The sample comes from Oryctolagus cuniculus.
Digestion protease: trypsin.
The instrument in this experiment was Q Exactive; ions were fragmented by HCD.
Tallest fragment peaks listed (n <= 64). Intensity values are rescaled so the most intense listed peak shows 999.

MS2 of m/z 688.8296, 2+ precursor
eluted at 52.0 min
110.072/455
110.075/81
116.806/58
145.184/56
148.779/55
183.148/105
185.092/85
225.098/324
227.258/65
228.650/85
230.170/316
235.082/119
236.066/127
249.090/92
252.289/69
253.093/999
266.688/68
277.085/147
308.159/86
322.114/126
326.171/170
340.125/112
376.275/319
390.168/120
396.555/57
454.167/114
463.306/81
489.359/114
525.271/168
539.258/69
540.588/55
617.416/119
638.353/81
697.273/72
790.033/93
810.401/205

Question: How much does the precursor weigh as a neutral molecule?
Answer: 1375.645 Da; that is (m/z − 1.00728) times 2.

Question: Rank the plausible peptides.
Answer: {"DHSGGIGDIC(+45.99)K(+229.16)": "99%"}

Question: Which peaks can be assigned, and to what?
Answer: [(110.072, "imm H"), (225.098, "a2"), (230.170, "tag ion"), (235.082, "b2-H2O"), (253.093, "b2"), (322.114, "b3-H2O"), (340.125, "b3"), (376.275, "y1"), (454.167, "b5"), (525.271, "y2"), (638.353, "y3"), (810.401, "y5")]

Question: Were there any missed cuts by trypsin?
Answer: No, none.

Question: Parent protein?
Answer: Endoribonuclease LACTB2 (LACTB2, G1SUR0), residues 193 to 203.

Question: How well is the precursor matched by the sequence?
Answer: m/z calculated: 688.8286. Resulting error: +1.4 ppm.